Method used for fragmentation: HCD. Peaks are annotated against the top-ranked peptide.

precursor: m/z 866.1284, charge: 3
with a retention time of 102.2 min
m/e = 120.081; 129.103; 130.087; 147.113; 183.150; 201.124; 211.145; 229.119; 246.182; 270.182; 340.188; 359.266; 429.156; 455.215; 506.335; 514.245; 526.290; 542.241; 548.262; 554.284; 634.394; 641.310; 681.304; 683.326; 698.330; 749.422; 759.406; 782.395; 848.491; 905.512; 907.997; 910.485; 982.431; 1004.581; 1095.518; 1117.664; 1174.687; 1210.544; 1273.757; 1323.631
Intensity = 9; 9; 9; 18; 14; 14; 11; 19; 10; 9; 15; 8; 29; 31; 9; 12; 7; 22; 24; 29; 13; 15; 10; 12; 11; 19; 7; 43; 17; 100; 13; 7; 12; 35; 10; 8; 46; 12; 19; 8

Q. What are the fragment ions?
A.
* 147.113 = y1 +K
* 246.182 = y2 +V
* 359.266 = y3 +L
* 506.335 = y4 +F
* 634.394 = y5 +Q
* 749.422 = y6 +D
* 848.491 = y7 +V
* 905.512 = y8 +G
* 1004.581 = y9 +V
* 1117.664 = y10 +L
* 1174.687 = y11 +G
* 1273.757 = y12 +V
* 907.997 = y17++
* 229.119 = b2 +VE
* 683.326 = b6
* 782.395 = b7 +V
* 1210.544 = b11
* 1323.631 = b12 +I
* 129.103 = y1-H2O
* 130.087 = y1-NH3
* 201.124 = a2
* 183.150 = internal-PI-CO
* 211.145 = internal-PI
* 270.182 = internal-IVG
* 340.188 = internal-EPI
* 429.156 = internal-PC(+57.02)GN
* 455.215 = internal-PIED
* 542.241 = internal-PC(+57.02)GNI
* 554.284 = internal-PIEDV
* 641.310 = internal-PC(+57.02)GNIV
* 120.081 = Imm-F

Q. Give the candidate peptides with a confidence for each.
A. {"VEPIEDVPC(+57.02)GNIVGLVGVDQFLVK": "98%"}

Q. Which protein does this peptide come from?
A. Elongation factor 2 (EEF2, P13639), residues 458 to 481.